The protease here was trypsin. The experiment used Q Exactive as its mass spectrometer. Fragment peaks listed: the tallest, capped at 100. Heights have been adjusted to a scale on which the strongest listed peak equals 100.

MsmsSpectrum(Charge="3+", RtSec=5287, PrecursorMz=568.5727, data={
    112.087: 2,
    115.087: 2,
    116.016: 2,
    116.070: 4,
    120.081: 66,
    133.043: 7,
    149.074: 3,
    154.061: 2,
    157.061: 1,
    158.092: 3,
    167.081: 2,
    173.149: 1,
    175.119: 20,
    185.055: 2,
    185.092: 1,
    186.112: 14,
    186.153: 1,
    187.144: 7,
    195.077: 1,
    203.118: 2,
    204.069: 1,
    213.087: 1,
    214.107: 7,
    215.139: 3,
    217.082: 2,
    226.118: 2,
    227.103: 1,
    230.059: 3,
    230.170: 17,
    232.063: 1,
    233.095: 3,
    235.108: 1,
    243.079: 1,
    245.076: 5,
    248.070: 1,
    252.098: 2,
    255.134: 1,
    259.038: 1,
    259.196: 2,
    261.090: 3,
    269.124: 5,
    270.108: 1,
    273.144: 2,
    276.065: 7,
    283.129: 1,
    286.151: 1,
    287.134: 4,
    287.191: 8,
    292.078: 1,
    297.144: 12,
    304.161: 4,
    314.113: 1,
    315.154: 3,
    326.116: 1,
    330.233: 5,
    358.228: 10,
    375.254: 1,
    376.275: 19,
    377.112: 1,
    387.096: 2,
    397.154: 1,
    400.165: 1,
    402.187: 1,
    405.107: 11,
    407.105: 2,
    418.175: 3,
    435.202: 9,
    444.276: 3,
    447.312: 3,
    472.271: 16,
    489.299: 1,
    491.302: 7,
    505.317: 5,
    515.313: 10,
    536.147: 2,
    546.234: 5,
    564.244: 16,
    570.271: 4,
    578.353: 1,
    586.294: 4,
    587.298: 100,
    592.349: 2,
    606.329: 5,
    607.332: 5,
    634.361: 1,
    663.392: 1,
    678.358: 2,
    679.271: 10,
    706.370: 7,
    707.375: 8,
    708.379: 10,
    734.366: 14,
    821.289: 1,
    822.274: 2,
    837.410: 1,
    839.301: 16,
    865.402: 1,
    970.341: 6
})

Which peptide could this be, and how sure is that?
[TMT6plex]-GANDFMC[Carbamidomethyl]DEMER
Certainty: 0.99
Not ruled out: -

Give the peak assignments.
Imm-R-NH3 (112.09), Imm-F (120.08), Imm-C(cam) (133.04), y1-NH3 (158.09), y1 (175.12), int(DE-CO) (217.08), tag ion (230.17), int(EM-CO) (233.10), int(EM-H2O) (243.08), int(DE) (245.08), int(C[Carbamidomethyl]D-CO) (248.07), a1 (259.20), int(EM) (261.09), int(C[Carbamidomethyl]D) (276.07), y2-H2O (286.15), y2-NH3 (287.13), b1 (287.19), int(MC[Carbamidomethyl]) (292.08), y2 (304.16), a2 (330.23), b2 (358.23), int(C[Carbamidomethyl]DE-H2O) (387.10), int(C[Carbamidomethyl]DE) (405.11), int(MC[Carbamidomethyl]D) (407.11), y3-NH3 (418.18), y3 (435.20), a3 (444.28), b3 (472.27), int(MC[Carbamidomethyl]DE) (536.15), y4-H2O (546.23), y4 (564.24), b4-NH3 (570.27), b4 (587.30), y5 (679.27), a5 (706.37), b5 (734.37), y6-H2O (821.29), y6-NH3 (822.27), a6 (837.41), y6 (839.30), b6 (865.40), y7 (970.34)

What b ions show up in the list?
b1, b2, b3, b4, b5 and b6.

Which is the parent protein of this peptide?
T-complex protein 1 subunit alpha (TCP1, P17987), residues 379 to 390.